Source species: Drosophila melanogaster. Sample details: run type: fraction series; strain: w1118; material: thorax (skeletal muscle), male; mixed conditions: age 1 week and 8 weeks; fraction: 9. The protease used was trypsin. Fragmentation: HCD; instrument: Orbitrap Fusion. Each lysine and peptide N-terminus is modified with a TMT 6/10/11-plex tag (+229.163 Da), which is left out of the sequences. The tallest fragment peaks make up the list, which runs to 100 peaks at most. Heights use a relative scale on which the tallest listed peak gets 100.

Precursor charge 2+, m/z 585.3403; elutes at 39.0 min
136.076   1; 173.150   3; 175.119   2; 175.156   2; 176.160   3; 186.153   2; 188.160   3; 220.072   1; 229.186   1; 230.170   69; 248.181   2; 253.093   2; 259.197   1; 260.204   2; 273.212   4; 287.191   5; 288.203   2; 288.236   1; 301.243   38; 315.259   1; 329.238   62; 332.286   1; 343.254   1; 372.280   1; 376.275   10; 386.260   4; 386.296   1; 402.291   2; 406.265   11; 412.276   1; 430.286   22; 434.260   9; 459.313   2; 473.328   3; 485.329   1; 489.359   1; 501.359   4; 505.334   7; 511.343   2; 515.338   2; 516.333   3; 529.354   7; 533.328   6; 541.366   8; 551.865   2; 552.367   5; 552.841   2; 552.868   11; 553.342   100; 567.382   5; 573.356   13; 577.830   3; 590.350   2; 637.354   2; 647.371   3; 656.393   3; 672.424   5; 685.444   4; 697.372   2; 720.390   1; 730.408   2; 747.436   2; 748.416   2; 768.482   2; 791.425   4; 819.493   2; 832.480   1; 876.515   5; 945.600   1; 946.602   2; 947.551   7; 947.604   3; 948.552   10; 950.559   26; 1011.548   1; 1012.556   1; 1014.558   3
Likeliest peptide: GFVGGM[Oxidation]K
Estimated probability: 0.90
Molecular formula: C47[13C]8H90N10[15N]2O13S; Error: -1.7 ppm; Intensity explained: 45%; Organism: Drosophila melanogaster; Order not fixed by the main ion series: none
Labelled peaks: intact tag = 230.170, a(1) = 259.197, b(1) = 287.191, y(1) = 376.275, a(2) = 406.265, b(2) = 434.260, y(2)-CH4SO = 459.313, a(3) = 505.334, y(3)-CH4SO = 516.333, b(3) = 533.328, p-CH4SO 2+ = 553.342, y(4)-CH4SO = 573.356, b(4) = 590.350, y(4) = 637.354, b(5) = 647.371, y(5)-CH4SO = 672.424, b(6)-CH4SO = 730.408, y(6)-CH4SO = 819.493